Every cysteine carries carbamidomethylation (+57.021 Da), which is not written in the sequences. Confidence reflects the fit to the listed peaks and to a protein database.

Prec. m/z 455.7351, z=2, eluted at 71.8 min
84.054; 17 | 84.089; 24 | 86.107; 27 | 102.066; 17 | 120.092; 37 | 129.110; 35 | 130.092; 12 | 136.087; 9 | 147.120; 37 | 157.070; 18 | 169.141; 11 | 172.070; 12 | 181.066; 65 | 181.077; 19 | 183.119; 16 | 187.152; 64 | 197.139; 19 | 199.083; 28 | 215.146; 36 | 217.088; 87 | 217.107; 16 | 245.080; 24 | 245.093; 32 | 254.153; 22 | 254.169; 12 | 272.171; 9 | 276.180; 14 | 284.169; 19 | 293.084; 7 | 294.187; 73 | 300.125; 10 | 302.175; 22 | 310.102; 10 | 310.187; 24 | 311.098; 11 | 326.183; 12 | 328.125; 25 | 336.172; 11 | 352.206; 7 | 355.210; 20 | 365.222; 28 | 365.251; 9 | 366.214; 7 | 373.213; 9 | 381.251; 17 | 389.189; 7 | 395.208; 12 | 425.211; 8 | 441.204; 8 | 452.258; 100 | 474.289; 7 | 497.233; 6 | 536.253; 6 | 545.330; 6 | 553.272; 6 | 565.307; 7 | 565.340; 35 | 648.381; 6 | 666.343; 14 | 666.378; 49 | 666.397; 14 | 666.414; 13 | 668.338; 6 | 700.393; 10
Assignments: {"y2": 294.187, "y3": 365.222, "y4": 452.258, "y5": 565.340, "y6": 666.378, "b2": 245.080, "y6-H2O": 648.381, "b4-H2O": 441.204, "a2": 217.088, "internal TIS": 302.175, "internal TISA": 373.213}
Suggested sequence: DETISAFK
ID confidence: almost certain
Other possibilities: none in contention
Precursor mass error: +12.4 ppm
Explained intensity: 32%
Cleavages seen: 5 of 7

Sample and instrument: Conditions of this sample: organism: Helicobacter pylori. Digestion enzyme: trypsin.